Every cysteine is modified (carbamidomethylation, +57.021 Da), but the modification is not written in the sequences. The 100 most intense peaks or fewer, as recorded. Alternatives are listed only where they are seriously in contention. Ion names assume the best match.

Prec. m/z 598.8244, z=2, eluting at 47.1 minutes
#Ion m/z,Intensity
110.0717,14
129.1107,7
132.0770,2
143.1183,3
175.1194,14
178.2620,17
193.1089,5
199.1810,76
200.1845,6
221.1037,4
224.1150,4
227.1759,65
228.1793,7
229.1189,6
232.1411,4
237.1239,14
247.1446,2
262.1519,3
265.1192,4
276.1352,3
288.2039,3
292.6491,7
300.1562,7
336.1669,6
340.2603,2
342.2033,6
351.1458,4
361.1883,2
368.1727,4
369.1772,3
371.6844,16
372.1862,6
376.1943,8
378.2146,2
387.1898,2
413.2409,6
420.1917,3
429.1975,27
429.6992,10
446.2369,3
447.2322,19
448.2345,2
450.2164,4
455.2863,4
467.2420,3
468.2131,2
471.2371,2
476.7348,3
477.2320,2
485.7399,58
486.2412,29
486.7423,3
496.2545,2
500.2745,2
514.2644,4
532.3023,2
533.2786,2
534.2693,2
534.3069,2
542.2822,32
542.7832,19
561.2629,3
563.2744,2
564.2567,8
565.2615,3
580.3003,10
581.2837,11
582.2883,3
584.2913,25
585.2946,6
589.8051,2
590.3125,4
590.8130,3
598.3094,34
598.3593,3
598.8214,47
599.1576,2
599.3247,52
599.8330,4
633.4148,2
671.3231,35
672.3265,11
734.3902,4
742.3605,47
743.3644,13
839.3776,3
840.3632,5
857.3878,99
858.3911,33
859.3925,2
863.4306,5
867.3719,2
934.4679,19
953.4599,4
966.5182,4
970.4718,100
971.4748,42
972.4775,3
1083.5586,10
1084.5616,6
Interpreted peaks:
  970.4718 y9
  857.3878 y8
  199.1810 a2
  227.1759 b2
  485.7399 y9^2
  599.3247 p^2 isotope
  742.3605 y7
  598.8214 p^2
  971.4748 y9 isotope
  671.3231 y6
  858.3911 y8 isotope
  542.2822 y10^2
  486.2412 y9^2 isotope
  429.1975 y8^2
  584.2913 y5
  447.2322 y4
  542.7832 y10^2 isotope
  371.6844 y7^2
  110.0717 imm H
  175.1194 y1
  743.3644 y7 isotope
  672.3265 y6 isotope
  429.6992 y8^2 isotope
  1083.5586 y10
  376.1943 y3
  292.6491 y5^2
  228.1793 b2 isotope
  300.1562 int IDA
  200.1845 a2 isotope
  342.2033 int LID
  413.2409 int LIDA
  585.2946 y5 isotope
  229.1189 int ID
  336.1669 y6^2
  372.1862 y7^2 isotope
  1084.5616 y10 isotope
  840.3632 y8-NH3
  455.2863 b4
  590.3125 p-NH3^2
  420.1917 y8-H2O^2
  839.3776 y8-H2O
  262.1519 y2
  476.7348 y9-H2O^2
  972.4775 y9 2nd isotope
  590.8130 p-NH3^2 isotope
  486.7423 y9^2 2nd isotope
  533.2786 y10-H2O^2
  448.2345 y4 isotope
  387.1898 int IDAS
  477.2320 y9-H2O^2 isotope
  859.3925 y8 2nd isotope
  340.2603 b3
Top hit: ILIDASHANSR
Probability: 99%
Alternative assignments: none
Mods: none | Chemical formula: C50H85N17O17 | Calculated mass: 1195.6309 Da | Mass error: +2.8 ppm | Share of listed intensity explained: 81% | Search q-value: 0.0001 | From protein: Phospho-2-dehydro-3-deoxyheptonate aldolase (aroG, Q2K7N7) | Stretches of unproven order: none

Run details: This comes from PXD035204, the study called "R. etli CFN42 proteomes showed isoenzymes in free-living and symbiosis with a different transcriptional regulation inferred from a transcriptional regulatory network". The material is from Rhizobium etli CFN 42. Experimental condition: strain: CFN42; material: free-living cells; setting: free-living culture; time: 6 h growth; medium: minimal medium with ammonium chloride and succinate. Digested with trypsin. Fragmentation by HCD; spectra measured on LTQ.